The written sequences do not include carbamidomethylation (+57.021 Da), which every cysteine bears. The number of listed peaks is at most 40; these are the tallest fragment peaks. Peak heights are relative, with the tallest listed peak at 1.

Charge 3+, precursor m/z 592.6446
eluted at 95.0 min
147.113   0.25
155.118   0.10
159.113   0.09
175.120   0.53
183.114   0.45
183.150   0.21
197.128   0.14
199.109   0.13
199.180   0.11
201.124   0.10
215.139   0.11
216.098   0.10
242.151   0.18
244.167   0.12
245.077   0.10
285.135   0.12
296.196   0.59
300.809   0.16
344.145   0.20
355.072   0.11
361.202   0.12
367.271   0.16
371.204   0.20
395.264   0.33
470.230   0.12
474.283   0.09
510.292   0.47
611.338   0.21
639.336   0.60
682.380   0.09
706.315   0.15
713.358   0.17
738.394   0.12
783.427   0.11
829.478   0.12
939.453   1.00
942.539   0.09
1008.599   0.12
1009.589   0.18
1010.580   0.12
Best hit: (+26.02)-VGLVDEVVPEDQVHSK
Assignment confidence: strong
PTMs: an acetaldehyde adduct on the N-terminus; Calculated monoisotopic mass: 1774.9101 Da; Error: +1.0 ppm; Source protein: Enoyl-CoA delta isomerase 1, mitochondrial (Eci1, P23965); Observed mass: 1774.912 Da; Residues whose order the peaks leave open: V1-G2, P9-E10, D11-V13, H14-S15
Annotation: y1+ (147.113), a2+ (155.118), b2+ (183.114), int(VP) (197.128), int(DE) (245.077), b3+ (296.196), int(VDE) (344.145), a4+ (367.271), y3+ (371.204), b4+ (395.264), y8++ (470.230), b5+ (510.292), a6+ (611.338), b6+ (639.336), int(PEDQVH) (706.315), y6+ (713.358), y8+ (939.453)

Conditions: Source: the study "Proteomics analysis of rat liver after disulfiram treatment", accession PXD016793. Sample organism: Rattus norvegicus. Sample details: strain: Sprague-Dawley; material: liver; treatment: disulfiram; dose: 100 mg/kg body weight; medium: standard diet; time: 12 weeks. Proteins were proteolysed with trypsin. Setup: Q Exactive, HCD.